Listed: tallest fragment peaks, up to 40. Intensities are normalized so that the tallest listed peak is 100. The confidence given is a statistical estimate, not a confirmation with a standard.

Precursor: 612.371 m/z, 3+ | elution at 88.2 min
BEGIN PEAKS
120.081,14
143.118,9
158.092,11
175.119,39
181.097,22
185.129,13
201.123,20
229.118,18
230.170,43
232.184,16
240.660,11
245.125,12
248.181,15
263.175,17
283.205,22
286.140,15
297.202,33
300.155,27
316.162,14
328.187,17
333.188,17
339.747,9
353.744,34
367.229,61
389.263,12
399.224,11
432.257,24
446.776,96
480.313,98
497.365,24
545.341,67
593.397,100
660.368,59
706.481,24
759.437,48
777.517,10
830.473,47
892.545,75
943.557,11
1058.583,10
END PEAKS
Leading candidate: (tmt)-HLLLADLAVDLVASR - 99%
Calculated monoisotopic mass: 1834.0879 Da; Intensity explained: 88%; Bond coverage: 13 of 14; Protein match: Flavin prenyltransferase UbiX (ubiX, Q31LX9); Protein's organism: Synechococcus elongatus; Observed mass: 1834.091 Da; Residues the ladder does not order: A13-S14
What each peak is: 158.09 is y1-17; 175.12 is y1; 185.13 is int LA; 201.12 is int DL-28; 229.12 is int DL; 230.17 is tag ion; 240.66 is b2^2; 245.13 is y2-17; 286.14 is int AVD; 297.20 is b3^2; 300.16 is int LAD; 316.16 is y3-17; 328.19 is int VDL; 333.19 is y3; 353.74 is b4^2; 367.23 is b1; 389.26 is b5^2; 399.22 is int DLAV; 432.26 is y4; 446.78 is b6^2; 480.31 is b2; 545.34 is y5; 593.40 is b3; 660.37 is y6; 706.48 is b4; 759.44 is y7; 777.52 is b5; 830.47 is y8; 892.55 is b6; 943.56 is y9; 1058.58 is y10

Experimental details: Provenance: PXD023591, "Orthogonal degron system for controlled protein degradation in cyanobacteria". Species: Synechococcus elongatus PCC 7942 = FACHB-805. Sample conditions: strain: PCC 7942; method: TMT labelling, nanoLC-MS/MS Q Exactive HF-X, HCD DDA; mixed conditions: uninduced, 2 h induced, 4 h induced degron system (3 replicates each). Protein cleavage by trypsin.